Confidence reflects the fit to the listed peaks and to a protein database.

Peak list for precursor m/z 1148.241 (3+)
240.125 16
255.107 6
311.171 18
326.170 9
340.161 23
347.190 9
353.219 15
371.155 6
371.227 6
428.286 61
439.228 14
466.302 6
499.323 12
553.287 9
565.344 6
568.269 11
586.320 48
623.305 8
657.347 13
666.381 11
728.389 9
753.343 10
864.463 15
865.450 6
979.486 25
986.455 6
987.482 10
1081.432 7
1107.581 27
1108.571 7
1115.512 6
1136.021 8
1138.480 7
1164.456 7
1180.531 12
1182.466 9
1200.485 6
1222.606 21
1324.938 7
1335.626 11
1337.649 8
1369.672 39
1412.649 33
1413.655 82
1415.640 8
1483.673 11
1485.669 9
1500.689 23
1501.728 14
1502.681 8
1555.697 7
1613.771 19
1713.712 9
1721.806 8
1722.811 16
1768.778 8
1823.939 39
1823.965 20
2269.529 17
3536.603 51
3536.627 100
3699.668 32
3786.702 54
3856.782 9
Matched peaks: 1413.655 = y14 M+1, 586.320 = y6, 1412.649 = y14, 1722.811 = y18, 657.347 = y7, 666.381 = b6, 1483.673 = y15, 728.389 = y8, 347.190 = y3, 553.287 = b5, 986.455 = y10, 1115.512 = y11
Likeliest peptide: LNIPDLPVGGFAAAASGPAPAAAPAEEEEAAPAAAEK with an M+1 precursor (45%)

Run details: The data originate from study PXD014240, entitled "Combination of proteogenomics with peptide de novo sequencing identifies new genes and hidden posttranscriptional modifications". Source organism: Sordaria macrospora. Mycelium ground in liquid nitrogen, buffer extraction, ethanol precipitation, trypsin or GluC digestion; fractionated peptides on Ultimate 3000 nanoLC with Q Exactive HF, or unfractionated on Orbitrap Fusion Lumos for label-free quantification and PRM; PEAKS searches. The sample: strain: R19027 (wild type); genotype: wild type; genome: PRJNA391581; material: mycelium; time: 7 days; medium: BMM liquid medium; method: trypsin digestion, pH 8. Proteolytic enzyme: trypsin.